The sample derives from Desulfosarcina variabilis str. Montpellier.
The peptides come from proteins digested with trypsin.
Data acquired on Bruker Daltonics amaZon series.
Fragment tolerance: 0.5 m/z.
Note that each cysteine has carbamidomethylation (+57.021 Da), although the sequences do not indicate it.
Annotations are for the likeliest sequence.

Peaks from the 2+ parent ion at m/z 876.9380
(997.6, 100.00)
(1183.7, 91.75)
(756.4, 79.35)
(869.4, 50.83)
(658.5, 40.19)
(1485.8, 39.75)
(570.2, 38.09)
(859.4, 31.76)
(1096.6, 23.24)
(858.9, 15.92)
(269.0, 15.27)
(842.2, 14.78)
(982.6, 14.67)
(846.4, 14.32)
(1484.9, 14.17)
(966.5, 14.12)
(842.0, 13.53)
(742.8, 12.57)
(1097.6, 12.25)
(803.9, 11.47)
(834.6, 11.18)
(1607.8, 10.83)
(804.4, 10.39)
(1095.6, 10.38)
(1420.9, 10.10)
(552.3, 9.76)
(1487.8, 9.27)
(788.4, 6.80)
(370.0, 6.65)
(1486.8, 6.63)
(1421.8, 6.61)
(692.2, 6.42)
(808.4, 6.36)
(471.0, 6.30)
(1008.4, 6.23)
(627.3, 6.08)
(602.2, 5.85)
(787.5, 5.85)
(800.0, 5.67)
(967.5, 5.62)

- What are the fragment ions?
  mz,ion
658.5,y5
787.5,y6 +E
997.6,y8 +PI
1183.7,y10 +GE
1484.9,y13 +TTV
742.8,y13^2
808.4,y14^2 +M
570.2,b5
627.3,b6 +G
756.4,b7 +E
966.5,b9 +PI
1095.6,b10 +E
1420.9,b13 +PEV
803.9,b14^2 +W
552.3,b5-18
967.5,b9 M+1
1421.8,b13 M+1

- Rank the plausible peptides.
  HMTTVGEPIEPEVWK
Confidence: 0.99